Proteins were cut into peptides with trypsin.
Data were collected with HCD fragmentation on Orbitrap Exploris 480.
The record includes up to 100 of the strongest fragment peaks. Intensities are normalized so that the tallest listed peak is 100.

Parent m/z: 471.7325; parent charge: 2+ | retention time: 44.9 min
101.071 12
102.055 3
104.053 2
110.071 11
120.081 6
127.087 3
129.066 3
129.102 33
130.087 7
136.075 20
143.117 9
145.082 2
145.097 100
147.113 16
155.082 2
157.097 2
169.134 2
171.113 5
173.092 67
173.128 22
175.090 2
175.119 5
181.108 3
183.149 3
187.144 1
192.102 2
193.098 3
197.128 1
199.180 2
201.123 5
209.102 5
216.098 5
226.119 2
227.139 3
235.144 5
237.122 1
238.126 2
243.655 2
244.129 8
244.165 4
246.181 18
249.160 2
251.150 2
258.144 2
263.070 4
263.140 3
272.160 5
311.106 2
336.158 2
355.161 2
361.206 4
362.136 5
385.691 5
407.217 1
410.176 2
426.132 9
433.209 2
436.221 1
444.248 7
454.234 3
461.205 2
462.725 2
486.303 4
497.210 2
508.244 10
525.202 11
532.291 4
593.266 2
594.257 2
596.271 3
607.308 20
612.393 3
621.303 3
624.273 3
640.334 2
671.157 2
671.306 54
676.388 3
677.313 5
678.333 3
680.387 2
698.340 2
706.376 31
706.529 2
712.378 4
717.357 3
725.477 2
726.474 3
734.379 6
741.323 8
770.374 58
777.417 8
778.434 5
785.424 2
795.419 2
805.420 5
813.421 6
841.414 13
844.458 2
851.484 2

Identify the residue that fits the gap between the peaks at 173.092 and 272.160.
A residue mass of 99.068, that of valine (V), matches the observed gap of 99.068.

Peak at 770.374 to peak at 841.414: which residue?
The gap comes to 71.040. The residue that fits is alanine (A), residue mass 71.037.

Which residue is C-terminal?
K = lysine.

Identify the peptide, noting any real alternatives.
- TAVYM(ox)DVK (0.99)

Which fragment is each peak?
y1 (147.11) | y2 (246.18) | y3 (361.21) | y4 (508.24) | y5 (671.31) | y5²⁺ (336.16) | y6 (770.37) | y6²⁺ (385.69) | y7 (841.41) | b2 (173.09) | b3 (272.16) | y1-H2O (129.10) | y1-NH3 (130.09) | y4-CH4SO (444.25) | y5-CH4SO (607.31) | y6-CH4SO (706.38) | y7-CH4SO (777.42) | b2-H2O (155.08) | a2 (145.10) | a3 (244.17) | precursor-H2O²⁺ (462.73) | internal AV-CO (143.12) | internal AV (171.11) | internal VY-CO (235.14) | internal M(ox)D (263.07) | internal VY (263.14) | internal YM(ox) (311.11) | internal M(ox)DV (362.14) | internal VYM(ox) (410.18) | internal YM(ox)D (426.13) | internal VYM(ox)D (525.20) | imm(M) (104.05) | imm(Y) (136.08)

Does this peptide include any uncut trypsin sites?
Zero.